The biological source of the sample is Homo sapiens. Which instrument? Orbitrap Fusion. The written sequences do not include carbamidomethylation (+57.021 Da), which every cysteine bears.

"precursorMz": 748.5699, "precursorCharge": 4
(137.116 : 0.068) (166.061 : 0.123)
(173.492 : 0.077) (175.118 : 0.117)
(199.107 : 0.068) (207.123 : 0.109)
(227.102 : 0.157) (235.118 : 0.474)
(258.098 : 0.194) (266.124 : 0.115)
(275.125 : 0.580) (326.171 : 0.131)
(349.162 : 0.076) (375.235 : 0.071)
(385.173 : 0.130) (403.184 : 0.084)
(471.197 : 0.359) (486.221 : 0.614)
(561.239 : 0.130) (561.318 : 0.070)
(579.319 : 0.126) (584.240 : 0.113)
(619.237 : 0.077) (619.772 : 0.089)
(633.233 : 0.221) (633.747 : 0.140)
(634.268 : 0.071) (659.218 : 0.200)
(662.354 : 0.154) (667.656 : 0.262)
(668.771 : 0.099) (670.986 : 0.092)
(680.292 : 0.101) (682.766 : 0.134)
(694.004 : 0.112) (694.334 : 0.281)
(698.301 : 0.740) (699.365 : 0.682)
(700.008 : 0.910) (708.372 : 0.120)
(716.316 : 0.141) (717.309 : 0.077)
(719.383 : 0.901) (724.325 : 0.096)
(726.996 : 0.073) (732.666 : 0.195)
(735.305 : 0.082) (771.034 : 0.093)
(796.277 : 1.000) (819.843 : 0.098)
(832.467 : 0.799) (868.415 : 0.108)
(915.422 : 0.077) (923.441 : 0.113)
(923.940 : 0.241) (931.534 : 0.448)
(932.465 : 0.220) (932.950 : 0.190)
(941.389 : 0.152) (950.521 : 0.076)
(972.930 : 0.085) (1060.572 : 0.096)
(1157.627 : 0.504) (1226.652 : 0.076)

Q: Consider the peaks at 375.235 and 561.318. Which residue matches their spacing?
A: The gap comes to 186.083. The residue that fits is tryptophan (W), residue mass 186.079.

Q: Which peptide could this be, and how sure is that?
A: HHQT(ph)PDPHQEENHS(ph)PEVIGTWSLR
How sure: 99%
Other candidates: none close

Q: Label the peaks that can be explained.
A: y1 175.118; y3 375.235; y4 561.318; y6 719.383; y7 832.467; y8 931.534; y9 1060.572; y10 1157.627; y10^2 579.319; y18^3 732.666; b2 275.125; b3 403.184; b6 796.277; y11-H3PO4 1226.652; y15-H3PO4^2 868.415; y16-NH3^2 972.930; b3-H2O 385.173; b4-H3PO4 486.221; b6-H3PO4 698.301; int. PE-CO 199.107; int. PH-CO 207.123; int. PE 227.102; int. PH 235.118; int. HQ 266.124; int. PEV 326.171; int. PHQEEN 735.305